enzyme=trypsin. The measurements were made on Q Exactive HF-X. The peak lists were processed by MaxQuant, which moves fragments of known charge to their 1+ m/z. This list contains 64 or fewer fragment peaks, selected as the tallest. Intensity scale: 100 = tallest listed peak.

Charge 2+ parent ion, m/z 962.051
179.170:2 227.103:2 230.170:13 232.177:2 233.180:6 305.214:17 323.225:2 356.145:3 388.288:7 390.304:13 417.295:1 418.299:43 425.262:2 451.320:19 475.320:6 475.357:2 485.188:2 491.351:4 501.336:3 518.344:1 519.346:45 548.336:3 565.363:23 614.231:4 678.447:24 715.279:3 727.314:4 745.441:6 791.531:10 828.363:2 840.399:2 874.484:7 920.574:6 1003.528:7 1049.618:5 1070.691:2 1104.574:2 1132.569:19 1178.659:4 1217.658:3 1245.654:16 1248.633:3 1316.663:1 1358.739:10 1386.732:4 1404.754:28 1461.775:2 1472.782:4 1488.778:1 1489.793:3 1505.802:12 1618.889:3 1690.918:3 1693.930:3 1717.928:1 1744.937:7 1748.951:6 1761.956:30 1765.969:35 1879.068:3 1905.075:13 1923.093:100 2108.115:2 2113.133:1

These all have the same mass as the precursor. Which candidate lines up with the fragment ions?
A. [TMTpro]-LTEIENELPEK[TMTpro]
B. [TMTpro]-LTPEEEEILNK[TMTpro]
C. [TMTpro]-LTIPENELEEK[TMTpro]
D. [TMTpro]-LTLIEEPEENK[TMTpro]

B, [TMTpro]-LTPEEEEILNK[TMTpro]. For the b and y ions, the match counts are 6 for A, 18 for B, 6 for C and 8 for D.

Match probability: 0.99
Identified fragments:
  1923.09 precursor
  519.35 b2
  418.30 b1
  1404.75 y9
  678.45 y3
  565.36 y2
  1132.57 b7
  451.32 y1
  305.21 tag ion
  1245.65 b8
  390.30 a1
  1505.80 y10
  791.53 y4
  1358.74 b9
  1003.53 b6
  874.48 b5
  745.44 b4
  920.57 y5
  1049.62 y6
  614.23 int(PEEEE)
  1178.66 y7
  727.31 int(PEEEEI)
  491.35 a2
  1386.73 y9-H2O
  1472.78 b10
  501.34 b2-H2O
  356.15 int(PEE)
  548.34 y2-NH3
  1217.66 a8
  485.19 int(PEEE)
  1104.57 a7
  227.10 int(PE)
  1488.78 y10-NH3